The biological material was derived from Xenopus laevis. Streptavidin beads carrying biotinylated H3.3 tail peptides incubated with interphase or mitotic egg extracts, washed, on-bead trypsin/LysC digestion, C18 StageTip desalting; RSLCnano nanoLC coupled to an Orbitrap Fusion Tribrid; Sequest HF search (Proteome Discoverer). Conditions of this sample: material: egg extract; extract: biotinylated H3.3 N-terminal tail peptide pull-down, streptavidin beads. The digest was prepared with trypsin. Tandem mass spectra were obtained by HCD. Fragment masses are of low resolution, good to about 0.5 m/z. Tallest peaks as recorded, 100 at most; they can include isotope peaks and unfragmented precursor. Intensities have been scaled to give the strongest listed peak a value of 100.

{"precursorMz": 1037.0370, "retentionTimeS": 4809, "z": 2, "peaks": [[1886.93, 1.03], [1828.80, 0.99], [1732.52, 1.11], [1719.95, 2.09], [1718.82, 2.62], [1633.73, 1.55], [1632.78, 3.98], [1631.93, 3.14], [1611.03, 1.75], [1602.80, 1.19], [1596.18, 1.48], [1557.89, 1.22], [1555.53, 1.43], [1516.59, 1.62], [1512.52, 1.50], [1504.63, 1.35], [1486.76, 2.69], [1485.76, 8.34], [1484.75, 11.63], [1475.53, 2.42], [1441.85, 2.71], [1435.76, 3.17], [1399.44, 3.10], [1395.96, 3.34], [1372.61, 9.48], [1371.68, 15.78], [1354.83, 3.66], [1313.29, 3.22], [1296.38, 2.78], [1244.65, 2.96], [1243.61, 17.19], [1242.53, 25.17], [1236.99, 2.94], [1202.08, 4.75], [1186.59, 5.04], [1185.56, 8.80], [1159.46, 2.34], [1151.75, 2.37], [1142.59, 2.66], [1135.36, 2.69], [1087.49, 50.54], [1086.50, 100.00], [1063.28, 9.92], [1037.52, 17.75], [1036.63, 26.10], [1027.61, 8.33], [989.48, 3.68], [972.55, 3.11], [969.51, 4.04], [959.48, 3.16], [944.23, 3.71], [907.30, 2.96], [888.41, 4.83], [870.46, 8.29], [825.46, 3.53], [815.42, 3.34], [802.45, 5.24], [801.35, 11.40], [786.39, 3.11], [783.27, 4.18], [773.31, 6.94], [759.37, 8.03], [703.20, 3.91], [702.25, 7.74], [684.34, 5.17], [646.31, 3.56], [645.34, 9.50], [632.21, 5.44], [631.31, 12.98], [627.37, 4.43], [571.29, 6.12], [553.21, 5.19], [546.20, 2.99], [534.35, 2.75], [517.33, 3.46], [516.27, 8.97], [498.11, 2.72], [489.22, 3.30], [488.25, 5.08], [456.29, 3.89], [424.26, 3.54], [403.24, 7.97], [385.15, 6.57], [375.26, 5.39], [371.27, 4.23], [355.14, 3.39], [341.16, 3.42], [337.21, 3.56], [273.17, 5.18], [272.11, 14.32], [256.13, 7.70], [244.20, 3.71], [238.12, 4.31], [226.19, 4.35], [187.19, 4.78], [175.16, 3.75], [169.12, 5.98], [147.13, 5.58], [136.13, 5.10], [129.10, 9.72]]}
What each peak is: imm Y at 136.13 | b2-H2O at 169.12 | y1 at 175.16 | b2 at 187.19 | a3 at 256.13 | y2 at 272.11 | b4-H2O at 337.21 | b4 at 355.14 | y3 at 371.27 | b5-H2O at 424.26 | y4-H2O at 516.27 | y4-H2O M+1 at 517.33 | y4 at 534.35 | b6-H2O at 571.29 | y5 at 631.31 | y5 M+1 at 632.21 | b7-H2O at 684.34 | b7 at 702.25 | b7 M+1 at 703.20 | y6 at 759.37 | b9-H2O or y7-H2O at 870.46 | a10 at 959.48 | b10-H2O at 969.51 | y8 at 989.48 | y9 at 1086.50 | y9 M+1 at 1087.49 | y10 or b12 at 1185.56 | y11 at 1242.53 | y11 M+1 at 1243.61 | y12 at 1371.68 | y12 M+1 at 1372.61 | y13 at 1484.75 | y13 M+1 at 1485.76 | y14 at 1631.93 | y14 M+1 at 1632.78 | y15 at 1718.82 | y15 M+1 at 1719.95 | y17 at 1886.93
ID: SVPASFLEGVPTEQPYVPR [0.99]
Formula: C95H145N23O29 | Calculated monoisotopic mass: 2072.0579 Da | Share of listed intensity explained: 59% | Residues the ladder does not order: S1-V2, P3-A4, G9-V10, T12-E13